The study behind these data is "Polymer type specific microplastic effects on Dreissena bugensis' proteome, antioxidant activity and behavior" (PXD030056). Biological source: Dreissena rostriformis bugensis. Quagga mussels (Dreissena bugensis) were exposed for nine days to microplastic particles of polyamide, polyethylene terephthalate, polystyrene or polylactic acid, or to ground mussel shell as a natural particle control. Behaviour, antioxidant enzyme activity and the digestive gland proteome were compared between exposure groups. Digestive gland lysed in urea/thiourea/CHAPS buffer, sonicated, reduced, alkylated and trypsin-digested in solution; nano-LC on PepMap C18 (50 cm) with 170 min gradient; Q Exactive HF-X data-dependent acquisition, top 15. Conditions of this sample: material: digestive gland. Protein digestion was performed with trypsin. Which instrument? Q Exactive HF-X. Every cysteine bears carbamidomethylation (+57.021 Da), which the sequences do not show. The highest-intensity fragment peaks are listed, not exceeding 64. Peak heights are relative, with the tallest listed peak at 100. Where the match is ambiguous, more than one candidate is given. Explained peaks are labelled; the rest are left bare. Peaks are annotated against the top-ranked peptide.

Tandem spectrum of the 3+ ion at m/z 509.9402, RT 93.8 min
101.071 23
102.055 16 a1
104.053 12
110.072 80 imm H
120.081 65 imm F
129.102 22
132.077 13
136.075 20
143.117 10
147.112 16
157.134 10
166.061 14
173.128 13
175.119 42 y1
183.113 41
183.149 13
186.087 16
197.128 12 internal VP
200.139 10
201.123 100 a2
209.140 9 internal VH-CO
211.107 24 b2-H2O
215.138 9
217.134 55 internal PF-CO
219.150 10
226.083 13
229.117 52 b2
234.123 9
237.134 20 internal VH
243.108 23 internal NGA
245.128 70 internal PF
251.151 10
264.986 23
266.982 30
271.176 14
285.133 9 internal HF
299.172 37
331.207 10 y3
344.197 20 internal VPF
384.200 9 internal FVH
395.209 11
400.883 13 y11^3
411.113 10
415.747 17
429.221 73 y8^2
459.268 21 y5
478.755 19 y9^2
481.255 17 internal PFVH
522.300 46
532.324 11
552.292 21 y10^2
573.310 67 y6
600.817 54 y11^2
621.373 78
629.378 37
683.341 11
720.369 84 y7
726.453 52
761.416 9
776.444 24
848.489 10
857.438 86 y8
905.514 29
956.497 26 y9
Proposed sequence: EVVPFVHFNGAVGR
Reliability: 0.99
Molecular formula: C71H106N20O18 | Theoretical neutral mass: 1526.7994 Da | Error: -0.4 ppm | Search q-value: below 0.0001 | Protein match: Large ribosomal subunit protein uL22 (DPMN_110398, A0A9D4KBY9) | Stretches of unproven order: E1-V2, G10-A11, V12-G13